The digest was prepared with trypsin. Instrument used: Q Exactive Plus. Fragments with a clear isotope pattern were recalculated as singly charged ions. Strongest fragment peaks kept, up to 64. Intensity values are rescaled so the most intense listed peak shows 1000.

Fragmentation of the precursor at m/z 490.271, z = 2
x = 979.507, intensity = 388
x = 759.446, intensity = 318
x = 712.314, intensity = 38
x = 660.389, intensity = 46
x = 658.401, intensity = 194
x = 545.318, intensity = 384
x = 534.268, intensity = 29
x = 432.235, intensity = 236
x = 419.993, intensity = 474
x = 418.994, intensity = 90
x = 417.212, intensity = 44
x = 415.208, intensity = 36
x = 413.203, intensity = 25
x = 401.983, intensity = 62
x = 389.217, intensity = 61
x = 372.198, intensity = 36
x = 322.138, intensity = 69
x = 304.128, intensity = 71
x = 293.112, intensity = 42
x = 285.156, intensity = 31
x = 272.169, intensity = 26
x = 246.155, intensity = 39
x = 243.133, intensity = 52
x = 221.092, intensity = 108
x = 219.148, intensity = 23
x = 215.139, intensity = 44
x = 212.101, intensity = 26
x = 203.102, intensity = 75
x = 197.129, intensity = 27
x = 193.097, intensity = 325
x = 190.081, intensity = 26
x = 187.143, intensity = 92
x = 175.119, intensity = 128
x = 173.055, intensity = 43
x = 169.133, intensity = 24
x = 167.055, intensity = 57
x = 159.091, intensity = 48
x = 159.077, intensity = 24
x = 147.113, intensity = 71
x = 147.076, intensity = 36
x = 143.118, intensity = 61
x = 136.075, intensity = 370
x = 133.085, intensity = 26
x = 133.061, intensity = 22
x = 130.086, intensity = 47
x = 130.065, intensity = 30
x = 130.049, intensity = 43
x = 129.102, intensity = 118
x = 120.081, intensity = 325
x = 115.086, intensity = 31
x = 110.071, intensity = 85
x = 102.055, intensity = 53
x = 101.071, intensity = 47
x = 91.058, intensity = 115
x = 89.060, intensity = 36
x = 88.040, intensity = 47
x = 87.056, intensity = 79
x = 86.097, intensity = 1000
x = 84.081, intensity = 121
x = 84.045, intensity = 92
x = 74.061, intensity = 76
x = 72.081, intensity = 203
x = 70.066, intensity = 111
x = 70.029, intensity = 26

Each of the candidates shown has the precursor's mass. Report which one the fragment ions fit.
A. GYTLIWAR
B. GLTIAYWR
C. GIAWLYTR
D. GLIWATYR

A, that is, GYTLIWAR.

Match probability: 0.99
Ion assignments:
74.061,imm T
86.097,imm L/I
136.075,imm Y
159.091,imm W
175.119,y1
187.143,TL-CO internal
193.097,a2
197.129,TL-H2O internal
215.139,TL internal
221.092,b2
246.155,y2
304.128,b3-H2O
322.138,b3
415.208,y3-NH3
417.212,b4-H2O
432.235,y3
545.318,y4
658.401,y5
759.446,y6